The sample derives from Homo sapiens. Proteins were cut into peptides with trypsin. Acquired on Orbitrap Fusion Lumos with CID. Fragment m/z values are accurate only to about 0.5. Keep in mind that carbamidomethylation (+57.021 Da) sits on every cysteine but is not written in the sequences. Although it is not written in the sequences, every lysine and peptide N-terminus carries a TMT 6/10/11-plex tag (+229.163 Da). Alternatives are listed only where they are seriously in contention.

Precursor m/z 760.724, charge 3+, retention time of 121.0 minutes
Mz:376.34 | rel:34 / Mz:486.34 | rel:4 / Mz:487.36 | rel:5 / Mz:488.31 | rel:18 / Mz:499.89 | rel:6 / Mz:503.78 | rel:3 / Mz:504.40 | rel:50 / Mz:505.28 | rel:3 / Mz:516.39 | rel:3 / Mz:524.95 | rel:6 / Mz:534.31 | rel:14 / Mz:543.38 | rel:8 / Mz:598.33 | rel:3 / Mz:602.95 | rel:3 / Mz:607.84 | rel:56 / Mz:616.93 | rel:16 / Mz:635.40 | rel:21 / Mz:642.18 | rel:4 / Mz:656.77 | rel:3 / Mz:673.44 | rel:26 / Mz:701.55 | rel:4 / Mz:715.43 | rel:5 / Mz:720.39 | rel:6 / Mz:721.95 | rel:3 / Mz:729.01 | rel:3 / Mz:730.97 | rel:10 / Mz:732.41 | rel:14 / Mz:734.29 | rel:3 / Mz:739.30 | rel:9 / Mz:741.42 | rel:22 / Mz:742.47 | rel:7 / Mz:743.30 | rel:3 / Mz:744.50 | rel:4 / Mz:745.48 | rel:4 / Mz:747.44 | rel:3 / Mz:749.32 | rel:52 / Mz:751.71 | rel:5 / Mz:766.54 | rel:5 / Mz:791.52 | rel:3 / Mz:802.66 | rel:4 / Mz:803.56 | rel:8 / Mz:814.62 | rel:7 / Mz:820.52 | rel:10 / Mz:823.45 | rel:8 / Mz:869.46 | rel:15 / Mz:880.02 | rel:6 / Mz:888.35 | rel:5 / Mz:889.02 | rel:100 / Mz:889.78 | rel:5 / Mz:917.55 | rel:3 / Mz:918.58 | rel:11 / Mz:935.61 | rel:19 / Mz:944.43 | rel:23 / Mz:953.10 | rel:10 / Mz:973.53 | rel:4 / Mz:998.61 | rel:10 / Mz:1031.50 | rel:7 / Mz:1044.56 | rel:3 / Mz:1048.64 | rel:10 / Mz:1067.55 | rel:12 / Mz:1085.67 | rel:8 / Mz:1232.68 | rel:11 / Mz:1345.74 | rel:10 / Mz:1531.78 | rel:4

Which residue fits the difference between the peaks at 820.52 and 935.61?
The interval measures 115.09 and matches aspartate (D), residue mass 115.03.

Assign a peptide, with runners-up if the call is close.
- EEPGVQESFLDANMQK (99%)

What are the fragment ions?
376.34,y(1)
486.34,y(2)-18
487.36,y(2)-17
488.31,b(2)
504.40,y(2)
505.28,y(2) isotope
524.95,y(7)^2
534.31,b(8)-18^2
543.38,b(8)^2
598.33,y(8)^2
607.84,b(9)-18^2
616.93,b(9)^2
635.40,y(3)
673.44,b(10)^2
721.95,b(11)-18^2
730.97,b(11)^2
732.41,y(4)-17
741.42,b(5)
742.47,b(5) isotope
749.32,y(4)
766.54,b(12)^2
803.56,y(5)-17
814.62,b(13)-18^2
820.52,y(5)
823.45,b(13)^2
869.46,b(6)
880.02,b(14)-18^2
889.02,b(14)^2
917.55,y(6)-18
918.58,y(6)-17
935.61,y(6)
998.61,b(7)
1031.50,y(7)-17
1048.64,y(7)
1067.55,b(8)-18
1085.67,b(8)
1232.68,b(9)
1345.74,b(10)
1531.78,b(12)

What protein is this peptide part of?
Histone acetyltransferase KAT6A (KAT6A, Q92794), residues 1343 to 1358.